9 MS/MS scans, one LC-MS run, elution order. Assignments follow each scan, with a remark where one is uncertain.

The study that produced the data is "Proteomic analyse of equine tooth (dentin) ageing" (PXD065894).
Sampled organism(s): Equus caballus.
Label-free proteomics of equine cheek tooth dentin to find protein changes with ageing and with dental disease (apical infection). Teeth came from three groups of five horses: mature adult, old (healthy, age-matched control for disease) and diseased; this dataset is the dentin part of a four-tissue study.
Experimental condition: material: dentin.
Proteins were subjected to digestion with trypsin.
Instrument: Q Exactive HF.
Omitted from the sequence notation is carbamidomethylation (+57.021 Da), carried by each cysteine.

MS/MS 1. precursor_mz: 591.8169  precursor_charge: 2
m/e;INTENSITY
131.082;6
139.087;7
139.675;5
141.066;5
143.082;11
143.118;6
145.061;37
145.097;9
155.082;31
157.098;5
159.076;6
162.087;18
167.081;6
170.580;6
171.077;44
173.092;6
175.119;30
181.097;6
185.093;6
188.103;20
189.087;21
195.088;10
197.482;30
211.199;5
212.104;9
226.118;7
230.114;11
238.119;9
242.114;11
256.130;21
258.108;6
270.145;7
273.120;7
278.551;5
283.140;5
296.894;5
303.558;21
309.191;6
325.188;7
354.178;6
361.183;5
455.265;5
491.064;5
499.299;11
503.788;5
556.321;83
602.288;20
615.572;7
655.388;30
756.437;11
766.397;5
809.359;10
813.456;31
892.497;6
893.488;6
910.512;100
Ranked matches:
- SGQPGTVGPAGVR (very strong, 99%)
What each peak is: 131.082 internal-GT-28 | 141.066 internal-GT-18 | 145.061 b2 | 155.082 internal-PG | 157.098 internal-VG | 159.076 internal-GT | 175.119 y1 | 226.118 internal-QP | 238.119 internal-PGT-18 | 256.130 internal-PGT | 273.120 b3 | 283.140 internal-GQP | 325.188 internal-VGPA | 499.299 y5 | 556.321 y6 | 655.388 y7 | 756.437 y8 | 813.456 y9 | 892.497 y10-18 | 893.488 y10-17 | 910.512 y10

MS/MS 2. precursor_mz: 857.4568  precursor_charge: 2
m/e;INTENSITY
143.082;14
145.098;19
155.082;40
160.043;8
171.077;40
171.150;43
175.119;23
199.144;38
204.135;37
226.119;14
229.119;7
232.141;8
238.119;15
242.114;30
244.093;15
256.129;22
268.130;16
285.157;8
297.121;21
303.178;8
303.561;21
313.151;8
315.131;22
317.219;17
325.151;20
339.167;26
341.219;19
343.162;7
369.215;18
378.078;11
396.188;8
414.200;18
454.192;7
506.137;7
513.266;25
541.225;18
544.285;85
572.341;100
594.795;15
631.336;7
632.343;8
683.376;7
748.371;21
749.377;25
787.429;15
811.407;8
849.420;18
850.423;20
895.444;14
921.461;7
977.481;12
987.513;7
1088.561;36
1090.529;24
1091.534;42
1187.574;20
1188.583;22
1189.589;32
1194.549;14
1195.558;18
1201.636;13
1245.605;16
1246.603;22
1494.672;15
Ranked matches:
- VVENALTEASQPSAIGK (very strong, 99%)
What each peak is: 171.150 a2 | 199.144 b2 | 204.135 y2 | 238.119 internal-PSA-18 | 256.129 internal-PSA | 297.121 internal-ENA-18 | 313.151 internal-SQP | 315.131 internal-ENA | 317.219 y3 | 325.151 internal-VEN-18 | 343.162 internal-VEN | 369.215 internal-PSAI | 414.200 internal-VENA | 513.266 b5 | 572.341 y6 | 683.376 y7-17 | 749.377 y15-18(2+) | 787.429 y8 | 987.513 y10 | 1088.561 y11 | 1201.636 y12

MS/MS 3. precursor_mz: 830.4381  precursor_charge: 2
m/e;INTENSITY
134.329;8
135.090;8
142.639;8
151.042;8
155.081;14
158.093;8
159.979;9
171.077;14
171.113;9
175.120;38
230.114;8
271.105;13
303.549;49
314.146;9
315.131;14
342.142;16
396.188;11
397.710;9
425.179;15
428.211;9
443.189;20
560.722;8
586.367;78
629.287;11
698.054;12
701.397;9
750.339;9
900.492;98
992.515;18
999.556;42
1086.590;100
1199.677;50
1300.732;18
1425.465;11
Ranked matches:
- SGSGATLSVAGADVQALR (strong, 90%)
What each peak is: 158.093 y1-17 | 171.113 internal-VA | 175.120 y1 | 230.114 internal-GAT | 271.105 b4-18 | 315.131 internal-AGAD | 342.142 b5-18 | 443.189 b6-18 | 586.367 y5 | 701.397 y6 | 900.492 y9 | 999.556 y10 | 1086.590 y11 | 1199.677 y12 | 1300.732 y13

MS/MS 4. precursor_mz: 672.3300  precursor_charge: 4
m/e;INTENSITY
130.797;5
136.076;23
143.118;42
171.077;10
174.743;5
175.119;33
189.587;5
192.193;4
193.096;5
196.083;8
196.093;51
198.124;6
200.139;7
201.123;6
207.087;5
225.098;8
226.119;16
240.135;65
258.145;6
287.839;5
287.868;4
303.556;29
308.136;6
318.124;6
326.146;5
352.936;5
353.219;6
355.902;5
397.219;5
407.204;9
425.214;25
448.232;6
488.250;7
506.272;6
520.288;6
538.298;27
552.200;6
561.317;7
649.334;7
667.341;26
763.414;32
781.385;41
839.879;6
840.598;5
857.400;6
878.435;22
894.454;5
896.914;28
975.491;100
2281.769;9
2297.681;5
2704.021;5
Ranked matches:
- HSTVLENLPQEADRDEYQLLCR (strong, 90%)
What each peak is: 136.076 immonium Y | 175.119 y1 | 207.087 b2-18 | 225.098 b2 | 308.136 b3-18 | 318.124 y2-17 | 326.146 b3 | 397.219 a4 | 407.204 b4-18 | 425.214 b4 | 448.232 y3 | 520.288 b5-18 | 538.298 b5 | 561.317 y4 | 649.334 b6-18 | 667.341 b6 | 781.385 b7 | 839.879 y13-17(2+) | 896.914 y14(2+)

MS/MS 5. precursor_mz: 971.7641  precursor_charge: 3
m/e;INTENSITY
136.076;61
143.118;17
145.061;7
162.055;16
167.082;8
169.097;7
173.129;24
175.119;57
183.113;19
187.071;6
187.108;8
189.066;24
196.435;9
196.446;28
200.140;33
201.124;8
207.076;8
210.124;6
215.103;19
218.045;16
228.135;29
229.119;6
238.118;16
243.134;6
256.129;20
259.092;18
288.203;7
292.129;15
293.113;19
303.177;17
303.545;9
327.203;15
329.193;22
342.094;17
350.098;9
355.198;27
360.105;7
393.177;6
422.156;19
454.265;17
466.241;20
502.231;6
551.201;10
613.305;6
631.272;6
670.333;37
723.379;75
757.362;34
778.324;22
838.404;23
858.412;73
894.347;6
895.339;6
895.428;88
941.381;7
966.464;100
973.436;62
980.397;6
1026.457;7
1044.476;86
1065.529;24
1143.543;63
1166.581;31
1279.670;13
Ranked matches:
- QVYEEEYGSNLEDDVVADTSGFYQR (very strong, 99%)
What each peak is: 136.076 immonium Y | 145.061 internal-GS | 175.119 y1 | 187.071 internal-AD | 187.108 internal-DV-28 | 200.140 a2 | 210.124 b2-18 | 215.103 internal-DV | 228.135 b2 | 243.134 internal-LE | 259.092 internal-EE | 292.129 internal-YQ | 293.113 internal-YE | 303.177 y2 | 342.094 internal-EDD-18 | 360.105 internal-EDD | 393.177 internal-TSGF | 422.156 internal-YEE | 466.241 y3 | 502.231 b4-18 | 551.201 internal-YEEE | 613.305 y4 | 631.272 b5-18 | 670.333 y5 | 757.362 y6 | 778.324 b6 | 858.412 y7 | 941.381 b7 | 973.436 y8 | 980.397 b8-18 | 1026.457 y9-18 | 1044.476 y9 | 1143.543 y10

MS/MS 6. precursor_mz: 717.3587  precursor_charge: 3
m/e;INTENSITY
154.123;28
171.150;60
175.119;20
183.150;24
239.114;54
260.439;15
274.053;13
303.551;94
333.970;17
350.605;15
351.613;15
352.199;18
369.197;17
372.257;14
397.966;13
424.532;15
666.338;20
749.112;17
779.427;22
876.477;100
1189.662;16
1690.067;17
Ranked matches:
- THLLTCGTGAFDPLCAFIR (strong, 90%)
What each peak is: 175.119 y1 | 239.114 b2 | 352.199 b3 | 666.338 y5 | 779.427 y6 | 876.477 y7

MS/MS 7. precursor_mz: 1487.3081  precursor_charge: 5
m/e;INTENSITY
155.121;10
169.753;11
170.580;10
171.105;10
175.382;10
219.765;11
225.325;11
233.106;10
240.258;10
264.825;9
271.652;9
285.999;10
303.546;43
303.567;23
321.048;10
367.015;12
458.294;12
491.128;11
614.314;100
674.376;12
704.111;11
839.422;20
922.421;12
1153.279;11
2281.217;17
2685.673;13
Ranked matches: no confident match

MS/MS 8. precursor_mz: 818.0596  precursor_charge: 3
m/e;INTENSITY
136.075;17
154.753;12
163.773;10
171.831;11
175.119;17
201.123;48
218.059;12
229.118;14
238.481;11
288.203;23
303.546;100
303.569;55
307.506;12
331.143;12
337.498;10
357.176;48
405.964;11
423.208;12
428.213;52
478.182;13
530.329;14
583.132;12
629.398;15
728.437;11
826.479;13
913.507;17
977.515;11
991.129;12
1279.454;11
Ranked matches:
- DLQAICGISCDELSNM(ox)VLELR (strong, 90%)
What each peak is: 175.119 y1 | 201.123 a2 | 229.118 b2 | 288.203 y2 | 331.143 internal-ICG | 357.176 b3 | 428.213 b4 | 530.329 y4 | 629.398 y5 | 826.479 y7-64 | 913.507 y8-64 | 977.515 y8

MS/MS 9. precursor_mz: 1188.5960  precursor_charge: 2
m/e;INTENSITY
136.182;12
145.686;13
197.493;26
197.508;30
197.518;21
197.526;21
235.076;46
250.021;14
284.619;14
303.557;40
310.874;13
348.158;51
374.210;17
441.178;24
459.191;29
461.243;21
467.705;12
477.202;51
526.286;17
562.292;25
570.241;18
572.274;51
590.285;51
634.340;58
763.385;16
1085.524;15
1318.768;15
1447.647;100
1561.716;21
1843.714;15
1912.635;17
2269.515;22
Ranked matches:
- ELSM(ox)IILLPDDIEDESTGLEK (strong, 90%)
What each peak is: 348.158 internal-LSM(ox) | 374.210 internal-M(ox)II | 459.191 b4-18 | 461.243 internal-LSM(ox)I | 477.202 b4 | 526.286 b5-64 | 562.292 a5 | 570.241 internal-PDDIE | 572.274 b5-18 | 590.285 b5 | 634.340 y6 | 763.385 y7 | 1447.647 y13